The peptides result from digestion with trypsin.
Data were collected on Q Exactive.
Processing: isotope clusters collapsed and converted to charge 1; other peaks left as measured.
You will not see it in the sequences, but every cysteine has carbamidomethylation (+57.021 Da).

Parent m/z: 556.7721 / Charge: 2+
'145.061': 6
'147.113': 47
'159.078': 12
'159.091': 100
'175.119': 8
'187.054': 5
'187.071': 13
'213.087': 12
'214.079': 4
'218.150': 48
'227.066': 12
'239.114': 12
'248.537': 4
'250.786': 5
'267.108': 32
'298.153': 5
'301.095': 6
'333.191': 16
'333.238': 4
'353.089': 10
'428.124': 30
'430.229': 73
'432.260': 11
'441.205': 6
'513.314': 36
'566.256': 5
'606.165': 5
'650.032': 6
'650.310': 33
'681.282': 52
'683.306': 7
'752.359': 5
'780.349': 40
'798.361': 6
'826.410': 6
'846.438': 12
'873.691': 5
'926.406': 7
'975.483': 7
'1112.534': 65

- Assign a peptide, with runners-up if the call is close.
  - HEEGIDVWK, probability 0.99

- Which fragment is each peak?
  159.09: imm. W
1112.53: precursor
681.28: b6
147.11: y1
780.35: b7
267.11: b2
333.19: y2
187.07: int. EG
239.11: a2
846.44: y7
159.08: int. EG-CO
432.26: y3
975.48: y8
752.36: a7
566.26: b5

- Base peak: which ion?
  m/z 159.091 corresponds to imm. W, i.e. the immonium ion of tryptophan.